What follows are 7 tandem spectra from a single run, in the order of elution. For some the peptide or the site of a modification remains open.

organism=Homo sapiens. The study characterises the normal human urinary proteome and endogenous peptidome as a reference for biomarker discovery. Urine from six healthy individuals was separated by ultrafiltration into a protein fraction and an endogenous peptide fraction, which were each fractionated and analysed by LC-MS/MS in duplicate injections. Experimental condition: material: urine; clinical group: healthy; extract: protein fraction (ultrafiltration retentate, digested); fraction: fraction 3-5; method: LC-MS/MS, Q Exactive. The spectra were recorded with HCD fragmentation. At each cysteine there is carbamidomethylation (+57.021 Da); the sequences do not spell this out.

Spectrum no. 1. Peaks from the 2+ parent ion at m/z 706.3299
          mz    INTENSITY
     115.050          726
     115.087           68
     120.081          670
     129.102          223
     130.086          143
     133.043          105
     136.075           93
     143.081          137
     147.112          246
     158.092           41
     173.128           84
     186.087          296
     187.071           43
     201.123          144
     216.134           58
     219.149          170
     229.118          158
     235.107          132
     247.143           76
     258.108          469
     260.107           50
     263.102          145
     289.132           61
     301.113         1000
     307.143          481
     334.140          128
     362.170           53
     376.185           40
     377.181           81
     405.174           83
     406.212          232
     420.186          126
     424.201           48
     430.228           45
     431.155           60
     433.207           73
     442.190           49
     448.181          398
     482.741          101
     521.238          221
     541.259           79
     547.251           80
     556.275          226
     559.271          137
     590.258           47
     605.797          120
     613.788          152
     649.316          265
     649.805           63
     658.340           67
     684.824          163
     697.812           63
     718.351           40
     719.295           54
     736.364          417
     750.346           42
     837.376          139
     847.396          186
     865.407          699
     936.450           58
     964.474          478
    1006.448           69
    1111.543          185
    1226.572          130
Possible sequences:
* (carb)-AADFVESKDVCK (very high, 99%)
Molecular formula: C59H94N16O22S
Backbone bonds with an ion: 10 of 11
Stretches of unproven order: S7-K8
Assignments: b1+ (115.05), F immonium (120.08), y1-H2O+ (129.10), y1-NH3+ (130.09), C(cam) immonium (133.04), y1+ (147.11), a2+ (158.09), b2+ (186.09), internal-AD (187.07), internal-VE-CO (201.12), internal-SK (216.13), internal-FV-CO (219.15), internal-VE (229.12), internal-DF-CO (235.11), internal-FV (247.14), internal-VC (260.11), internal-DF (263.10), y2-H2O+ (289.13), b3+ (301.11), y2+ (307.14), internal-ADF (334.14), internal-DFV (362.17), internal-FVE (376.19), y3+ (406.21), a4+ (420.19), y7-H2O++ (424.20), internal-SKDV (430.23), y7++ (433.21), b4+ (448.18), y8++ (482.74), y4+ (521.24), b5+ (547.25), y9++ (556.28), y10++ (613.79), precursor-NH3++ (697.81), y6-H2O+ (718.35), y6+ (736.36), y7-H2O+ (847.40), y7+ (865.41), y8+ (964.47), b9+ (1006.45), y9+ (1111.54), y10+ (1226.57)

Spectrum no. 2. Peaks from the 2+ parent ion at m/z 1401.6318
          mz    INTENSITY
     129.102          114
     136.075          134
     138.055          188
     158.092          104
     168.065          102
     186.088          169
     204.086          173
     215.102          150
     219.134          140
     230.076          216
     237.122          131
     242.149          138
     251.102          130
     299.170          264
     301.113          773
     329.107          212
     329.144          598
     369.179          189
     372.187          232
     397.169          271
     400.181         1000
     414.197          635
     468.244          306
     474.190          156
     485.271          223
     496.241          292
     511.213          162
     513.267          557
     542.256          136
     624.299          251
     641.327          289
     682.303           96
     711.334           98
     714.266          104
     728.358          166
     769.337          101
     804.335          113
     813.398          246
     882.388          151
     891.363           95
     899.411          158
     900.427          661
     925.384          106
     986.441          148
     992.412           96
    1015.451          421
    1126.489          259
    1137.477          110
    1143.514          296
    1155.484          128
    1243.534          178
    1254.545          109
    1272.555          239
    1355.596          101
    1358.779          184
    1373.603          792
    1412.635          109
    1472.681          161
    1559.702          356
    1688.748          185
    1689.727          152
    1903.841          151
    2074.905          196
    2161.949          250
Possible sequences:
* VDNALQSGNSQESVTEQDSKDSTYSL (very high, 99%)
Molecular formula: C113H180N32O51
Backbone bonds with an ion: 18 of 25
Stretches of unproven order: V1-D2, G8-N9, K20-Y24, S25-L26
Assignments: Y immonium (136.08), internal-NA-CO (158.09), internal-NA (186.09), b2+ (215.10), y2+ (219.13), internal-DN (230.08), internal-LQ (242.15), internal-YS (251.10), internal-NAL (299.17), internal-DNA (301.11), b3+ (329.14), a4+ (372.19), b4+ (400.18), internal-DNAL (414.20), a5+ (485.27), b5-NH3+ (496.24), b5+ (513.27), b6-NH3+ (624.30), b6+ (641.33), b7-NH3+ (711.33), b7+ (728.36), y7+ (813.40), b9-NH3+ (882.39), b9+ (899.41), y8+ (900.43), b10+ (986.44), y9+ (1015.45), y10-NH3+ (1126.49), y10+ (1143.51), y11-H2O+ (1254.55), y11+ (1272.56), y12-H2O+ (1355.60), y12+ (1373.60), b14-NH3+ (1412.64), y13+ (1472.68), y14+ (1559.70), y15+ (1688.75), y17+ (1903.84), y19+ (2074.91), y20+ (2161.95)

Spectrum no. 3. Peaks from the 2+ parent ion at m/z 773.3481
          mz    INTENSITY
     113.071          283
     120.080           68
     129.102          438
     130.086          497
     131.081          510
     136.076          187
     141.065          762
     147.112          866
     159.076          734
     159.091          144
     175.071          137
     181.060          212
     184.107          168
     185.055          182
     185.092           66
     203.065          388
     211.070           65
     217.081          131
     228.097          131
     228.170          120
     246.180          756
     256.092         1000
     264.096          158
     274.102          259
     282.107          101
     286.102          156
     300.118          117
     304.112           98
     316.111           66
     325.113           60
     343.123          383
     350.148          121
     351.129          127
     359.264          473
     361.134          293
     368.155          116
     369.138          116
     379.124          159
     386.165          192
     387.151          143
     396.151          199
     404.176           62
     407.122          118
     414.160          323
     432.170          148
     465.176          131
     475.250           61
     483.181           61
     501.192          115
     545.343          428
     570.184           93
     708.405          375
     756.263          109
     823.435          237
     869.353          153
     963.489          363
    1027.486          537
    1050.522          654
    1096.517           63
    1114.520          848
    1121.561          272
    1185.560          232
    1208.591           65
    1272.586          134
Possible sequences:
* GTDSASGM(ox)DYWIVK (very high, 99%)
Molecular formula: C67H100N16O24S
Backbone bonds with an ion: 11 of 13
Stretches of unproven order: G1-T2, G7-M8
Assignments: y1-H2O+ (129.10), y1-NH3+ (130.09), a2+ (131.08), Y immonium (136.08), b2-H2O+ (141.07), y1+ (147.11), b2+ (159.08), W immonium (159.09), internal-DS-CO (175.07), internal-DS-H2O (185.06), internal-DS (203.07), internal-TD (217.08), y2-H2O+ (228.17), y2+ (246.18), b3-H2O+ (256.09), b3+ (274.10), internal-TDS-H2O (286.10), internal-TDS (304.11), b4-H2O+ (343.12), internal-YW (350.15), y3+ (359.26), b4+ (361.13), a5+ (404.18), internal-SGM(ox)D (407.12), b5-H2O+ (414.16), b5+ (432.17), internal-DYW (465.18), b6-H2O+ (501.19), y4+ (545.34), y5+ (708.41), y6+ (823.44), y8-CH4SO+ (963.49), y8+ (1027.49), y9-CH4SO+ (1050.52), y9-H2O+ (1096.52), y9+ (1114.52), y10-CH4SO+ (1121.56), y10+ (1185.56), y11-CH4SO+ (1208.59), y11+ (1272.59)

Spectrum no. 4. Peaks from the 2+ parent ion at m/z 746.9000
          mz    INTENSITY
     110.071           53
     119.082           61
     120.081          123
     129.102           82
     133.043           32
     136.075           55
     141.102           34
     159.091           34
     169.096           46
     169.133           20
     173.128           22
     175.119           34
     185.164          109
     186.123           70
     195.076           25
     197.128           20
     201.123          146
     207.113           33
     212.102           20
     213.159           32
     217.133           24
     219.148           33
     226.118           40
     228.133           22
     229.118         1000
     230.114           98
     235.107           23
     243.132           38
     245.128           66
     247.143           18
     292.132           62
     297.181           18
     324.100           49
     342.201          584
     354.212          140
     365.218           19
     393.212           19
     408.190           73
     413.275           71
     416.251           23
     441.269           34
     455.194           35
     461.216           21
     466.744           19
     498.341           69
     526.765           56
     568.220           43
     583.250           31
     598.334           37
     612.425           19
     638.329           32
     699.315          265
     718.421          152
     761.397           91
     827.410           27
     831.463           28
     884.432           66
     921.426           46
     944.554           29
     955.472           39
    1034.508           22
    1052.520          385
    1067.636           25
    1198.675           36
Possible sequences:
* VELVPAGKPFYCL (very high, 99%)
Molecular formula: C71H109N15O18S
Backbone bonds with an ion: 9 of 12
Stretches of unproven order: V1-E2, P9-F10, C12-L13
Assignments: F immonium (120.08), C(cam) immonium (133.04), Y immonium (136.08), internal-PA-CO (141.10), internal-PA (169.10), internal-VP-CO (169.13), internal-LV-CO (185.16), internal-GK (186.12), internal-VP (197.13), a2+ (201.12), internal-LV (213.16), internal-PF-CO (217.13), internal-PAG (226.12), b2+ (229.12), internal-EL (243.13), internal-PF (245.13), y2+ (292.13), internal-YC (324.10), b3+ (342.20), internal-PAGK (354.21), internal-PFY (408.19), a4+ (413.28), b4+ (441.27), y3+ (455.19), y9++ (526.77), internal-PFYC (568.22), internal-PAGKPF (598.33), y5+ (699.32), y6+ (827.41), y7+ (884.43), y8+ (955.47), y9+ (1052.52)

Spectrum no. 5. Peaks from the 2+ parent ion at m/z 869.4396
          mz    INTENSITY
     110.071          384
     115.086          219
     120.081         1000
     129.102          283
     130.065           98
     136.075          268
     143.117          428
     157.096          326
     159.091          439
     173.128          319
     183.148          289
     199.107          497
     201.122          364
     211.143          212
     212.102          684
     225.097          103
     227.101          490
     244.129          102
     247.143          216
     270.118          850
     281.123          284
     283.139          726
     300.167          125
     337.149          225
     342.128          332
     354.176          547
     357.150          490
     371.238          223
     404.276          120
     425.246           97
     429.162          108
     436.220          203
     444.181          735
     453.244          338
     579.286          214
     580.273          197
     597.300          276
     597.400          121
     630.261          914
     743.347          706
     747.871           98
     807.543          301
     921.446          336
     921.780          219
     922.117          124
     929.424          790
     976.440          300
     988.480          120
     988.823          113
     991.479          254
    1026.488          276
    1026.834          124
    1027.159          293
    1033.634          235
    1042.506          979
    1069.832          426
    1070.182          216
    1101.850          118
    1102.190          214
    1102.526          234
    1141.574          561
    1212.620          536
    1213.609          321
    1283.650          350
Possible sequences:
* VGSPNAAVLWLWSSHN (very high, 99%)
Molecular formula: C80H116N22O22
Backbone bonds with an ion: 12 of 15
Stretches of unproven order: V1-G2, P4-N5, H15-N16
Assignments: H immonium (110.07), a2+ (129.10), b2+ (157.10), W immonium (159.09), internal-PN (212.10), internal-SH (225.10), b3+ (244.13), y2+ (270.12), internal-PNA (283.14), internal-LW (300.17), internal-PNAA (354.18), y3+ (357.15), y4+ (444.18), internal-PNAAV (453.24), b7-H2O+ (579.29), b7-NH3+ (580.27), b7+ (597.30), y5+ (630.26), y6+ (743.35), y13++ (747.87), y7+ (929.42), y8+ (1042.51), y9+ (1141.57), y10+ (1212.62), y11+ (1283.65)

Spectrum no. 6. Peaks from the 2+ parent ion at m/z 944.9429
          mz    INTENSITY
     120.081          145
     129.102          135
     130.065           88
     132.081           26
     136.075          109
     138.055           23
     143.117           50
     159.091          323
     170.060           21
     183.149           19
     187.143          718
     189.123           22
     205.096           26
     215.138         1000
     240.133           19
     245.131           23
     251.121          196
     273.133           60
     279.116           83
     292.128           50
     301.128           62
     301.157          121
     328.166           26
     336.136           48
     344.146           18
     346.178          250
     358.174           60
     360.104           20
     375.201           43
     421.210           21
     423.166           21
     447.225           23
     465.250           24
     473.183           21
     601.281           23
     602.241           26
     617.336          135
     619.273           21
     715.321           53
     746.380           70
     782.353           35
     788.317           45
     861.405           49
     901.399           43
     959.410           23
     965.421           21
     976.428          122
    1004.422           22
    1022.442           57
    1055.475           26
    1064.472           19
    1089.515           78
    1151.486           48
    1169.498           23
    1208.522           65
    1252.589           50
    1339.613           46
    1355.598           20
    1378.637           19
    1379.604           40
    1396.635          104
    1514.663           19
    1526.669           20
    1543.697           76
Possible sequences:
* TLMFGSYLDDEKNWGL (very high, 99%)
Molecular formula: C86H125N19O27S
Backbone bonds with an ion: 12 of 15
Stretches of unproven order: T1-L2, K12-N13, G15-L16
Assignments: F immonium (120.08), Y immonium (136.08), W immonium (159.09), a2+ (187.14), y2+ (189.12), internal-FG (205.10), b2+ (215.14), internal-LM (245.13), internal-MF-CO (251.12), internal-NW-CO (273.13), internal-MF (279.12), internal-FGS (292.13), internal-NW (301.13), b3-H2O+ (328.17), internal-MFG (336.14), internal-LDD (344.15), b3+ (346.18), internal-DDE (360.10), y3+ (375.20), internal-GSYL (421.21), internal-MFGS (423.17), internal-LDDE (473.18), y5+ (617.34), y6+ (746.38), b7-H2O+ (782.35), y7+ (861.41), y8-NH3+ (959.41), y8+ (976.43), y9+ (1089.52), y10+ (1252.59), y11+ (1339.61), y12-NH3+ (1379.60), y12+ (1396.64), b13+ (1514.66), y13-NH3+ (1526.67), y13+ (1543.70)

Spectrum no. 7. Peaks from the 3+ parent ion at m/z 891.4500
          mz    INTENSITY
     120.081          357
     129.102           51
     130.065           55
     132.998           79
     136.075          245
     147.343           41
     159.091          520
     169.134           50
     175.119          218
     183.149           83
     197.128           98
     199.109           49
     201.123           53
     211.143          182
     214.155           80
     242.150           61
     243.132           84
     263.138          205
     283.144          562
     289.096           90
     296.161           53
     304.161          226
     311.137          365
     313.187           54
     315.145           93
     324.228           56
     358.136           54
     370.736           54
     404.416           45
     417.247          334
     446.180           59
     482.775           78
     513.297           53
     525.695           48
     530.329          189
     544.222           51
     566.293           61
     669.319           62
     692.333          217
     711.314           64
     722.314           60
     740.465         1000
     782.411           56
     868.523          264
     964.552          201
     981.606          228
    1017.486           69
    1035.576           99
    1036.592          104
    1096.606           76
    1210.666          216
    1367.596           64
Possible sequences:
* QIAEGTSISEMWQNDLQPLLIER selected as M+1 (moderate, 80%)
* QIAEGTSISEMWQ(deam)NDLQPLLIER (very low, 10%)
Assignments (top candidate): W immonium (159.09), y1+ (175.12), internal-PL-CO (183.15), internal-SI (201.12), internal-PL (211.14), a2+ (214.16), b2+ (242.15), internal-IE (243.13), b3-NH3+ (296.16), y2+ (304.16), b3+ (313.19), internal-WQ (315.15), internal-PLL (324.23), internal-QND (358.14), y6++ (370.74), y3+ (417.25), y4-NH3+ (513.30), y4+ (530.33), b7-H2O+ (669.32), y6+ (740.47), y7+ (868.52), y8+ (981.61), y10+ (1210.67)